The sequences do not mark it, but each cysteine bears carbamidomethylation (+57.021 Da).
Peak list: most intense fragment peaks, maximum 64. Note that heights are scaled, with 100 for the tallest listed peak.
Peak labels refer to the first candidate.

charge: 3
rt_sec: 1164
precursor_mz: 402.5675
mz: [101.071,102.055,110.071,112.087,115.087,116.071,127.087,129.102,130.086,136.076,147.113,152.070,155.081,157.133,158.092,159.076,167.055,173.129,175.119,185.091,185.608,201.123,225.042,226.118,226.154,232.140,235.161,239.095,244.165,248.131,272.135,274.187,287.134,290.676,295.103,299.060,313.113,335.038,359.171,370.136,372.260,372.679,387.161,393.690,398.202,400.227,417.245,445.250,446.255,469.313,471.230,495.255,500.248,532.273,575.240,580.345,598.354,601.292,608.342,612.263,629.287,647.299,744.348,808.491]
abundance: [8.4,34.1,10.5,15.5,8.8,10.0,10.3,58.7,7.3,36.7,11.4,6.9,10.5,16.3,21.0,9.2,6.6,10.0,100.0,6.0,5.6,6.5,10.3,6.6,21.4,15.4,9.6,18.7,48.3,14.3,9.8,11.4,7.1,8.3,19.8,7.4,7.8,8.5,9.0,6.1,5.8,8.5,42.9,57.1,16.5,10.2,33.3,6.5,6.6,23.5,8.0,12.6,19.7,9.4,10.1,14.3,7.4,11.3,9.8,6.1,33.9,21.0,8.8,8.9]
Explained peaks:
m/z 102.055: Imm-E
m/z 129.102: y1-H2O
m/z 130.086: y1-NH3
m/z 147.113: y1
m/z 226.118: b2-H2O
m/z 226.154: y2-H2O
m/z 235.161: y4++
m/z 244.165: y2
m/z 248.131: b5++
m/z 290.676: y5-H2O++
m/z 372.260: y3
m/z 398.202: b4
m/z 469.313: y4
m/z 495.255: b5
m/z 580.345: y5-H2O
m/z 598.354: y5
m/z 608.342: b6
m/z 808.491: y7
Best candidate: DKGPPIEPKPK
P(correct): 0.99
Modifications: none
Elemental formula: C55H92N14O16
Error: -0.7 ppm
Matched intensity: 31%
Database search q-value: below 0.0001
Organism: Marchantia polymorpha
Stretches of unproven order: D1-P4

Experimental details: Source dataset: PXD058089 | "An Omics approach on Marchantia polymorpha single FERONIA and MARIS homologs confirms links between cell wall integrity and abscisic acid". organism=Marchantia polymorpha. Proteins were subjected to digestion with trypsin. The spectra come from Q Exactive Plus, and fragmentation was by HCD.